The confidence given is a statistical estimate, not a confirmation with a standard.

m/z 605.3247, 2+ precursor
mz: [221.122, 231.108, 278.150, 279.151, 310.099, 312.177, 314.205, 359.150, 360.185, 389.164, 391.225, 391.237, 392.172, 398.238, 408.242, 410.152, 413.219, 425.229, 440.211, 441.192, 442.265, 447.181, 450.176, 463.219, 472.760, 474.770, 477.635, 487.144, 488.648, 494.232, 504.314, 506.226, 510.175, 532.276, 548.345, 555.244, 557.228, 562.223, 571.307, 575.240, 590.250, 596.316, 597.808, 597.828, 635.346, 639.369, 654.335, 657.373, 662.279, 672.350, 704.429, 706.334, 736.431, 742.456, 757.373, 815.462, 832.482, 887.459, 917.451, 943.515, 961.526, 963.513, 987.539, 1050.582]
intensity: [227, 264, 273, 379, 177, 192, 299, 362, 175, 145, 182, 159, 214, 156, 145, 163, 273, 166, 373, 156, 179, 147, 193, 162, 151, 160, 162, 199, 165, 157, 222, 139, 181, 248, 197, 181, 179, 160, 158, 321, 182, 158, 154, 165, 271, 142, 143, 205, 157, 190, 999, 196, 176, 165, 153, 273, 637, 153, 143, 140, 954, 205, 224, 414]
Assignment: FTEQSLLIMK
Confidence: likely
Close rivals: FTEQSIIIMK (long shot)
The sequence fits with Ile and with Leu.
Neutral mass: 1208.635 Da
Marked peaks (top candidate): 278.150 = y2 +MK, 391.237 = y3 +I, 504.314 = y4 +L, 704.429 = y6 +SL, 832.482 = y7 +Q, 961.526 = y8 +E, 506.226 = b4, 706.334 = b6 +SL, 815.462 = y7-NH3, 943.515 = y8-H2O, 472.760 = y8-NH3++, 231.108 = b2-H2O, 575.240 = b5-H2O, 221.122 = a2, 596.316 = p-H2O++, 314.205 = internal SLL, 359.150 = internal TEQ

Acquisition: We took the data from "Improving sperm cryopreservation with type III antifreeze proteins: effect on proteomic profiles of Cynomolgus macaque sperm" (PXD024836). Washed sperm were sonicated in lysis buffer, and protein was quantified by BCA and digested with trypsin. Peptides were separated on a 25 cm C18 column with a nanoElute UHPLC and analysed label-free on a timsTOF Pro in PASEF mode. Sample conditions: organism: Macaca fascicularis; material: sperm. Enzymatic digestion was performed using trypsin. For these measurements the instrument was timsTOF Pro.